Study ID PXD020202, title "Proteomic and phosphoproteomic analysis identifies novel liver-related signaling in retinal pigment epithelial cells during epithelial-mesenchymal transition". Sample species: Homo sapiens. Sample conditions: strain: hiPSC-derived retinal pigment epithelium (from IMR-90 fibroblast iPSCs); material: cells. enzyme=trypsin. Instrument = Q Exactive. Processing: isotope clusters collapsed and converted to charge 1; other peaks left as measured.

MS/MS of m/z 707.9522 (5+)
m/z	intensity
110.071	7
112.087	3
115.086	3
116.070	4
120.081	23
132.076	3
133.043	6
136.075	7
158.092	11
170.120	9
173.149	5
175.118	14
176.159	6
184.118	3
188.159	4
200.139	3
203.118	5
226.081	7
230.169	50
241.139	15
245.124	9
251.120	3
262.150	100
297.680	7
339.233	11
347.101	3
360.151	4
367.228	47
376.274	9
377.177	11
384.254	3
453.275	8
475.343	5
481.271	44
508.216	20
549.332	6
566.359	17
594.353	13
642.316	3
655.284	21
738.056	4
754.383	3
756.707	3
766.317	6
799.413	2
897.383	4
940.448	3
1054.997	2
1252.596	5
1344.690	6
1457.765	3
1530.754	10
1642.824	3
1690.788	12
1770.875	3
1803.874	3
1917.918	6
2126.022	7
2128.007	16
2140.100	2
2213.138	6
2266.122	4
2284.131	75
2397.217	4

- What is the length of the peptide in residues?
  Its length is 25 residues.

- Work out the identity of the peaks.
  175.118 y_1, 262.150 y_2, 377.177 y_3, 508.216 y_4, 655.284 y_5, 897.383 y_7, 1252.596 y_10, 367.228 b_1, 184.118 b_1^2, 481.271 b_2, 241.139 b_2^2, 594.353 b_3, 297.680 b_3^2, 754.383 b_4, 940.448 b_6, 1642.824 b_10, 1770.875 b_11, 2284.131 b_15, 2397.217 b_16, 158.092 y_1-NH3, 245.124 y_2-NH3, 360.151 y_3-NH3, 766.317 y_6-NH3, 2266.122 b_15-H2O, 339.233 a_1, 453.275 a_2, 566.359 a_3, 347.101 int C(cam)GE, 110.071 H immonium, 112.087 R-NH3 immonium, 120.081 F immonium, 133.043 C(cam) immonium, 230.169 cleaved tag

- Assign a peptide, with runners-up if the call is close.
  (tmt)-HNLC(cam)GESEK(tmt)EQIREDILENQFMDSR
Posterior probability: 0.99

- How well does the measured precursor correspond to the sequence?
  The m/z should be 707.9520 in theory, so the error is +0.3 ppm.

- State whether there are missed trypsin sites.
  2, namely after K9 and R13.

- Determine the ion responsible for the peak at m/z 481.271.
  m/z 481.271, ion b_2, the first 2 residues (HN), charge 1+.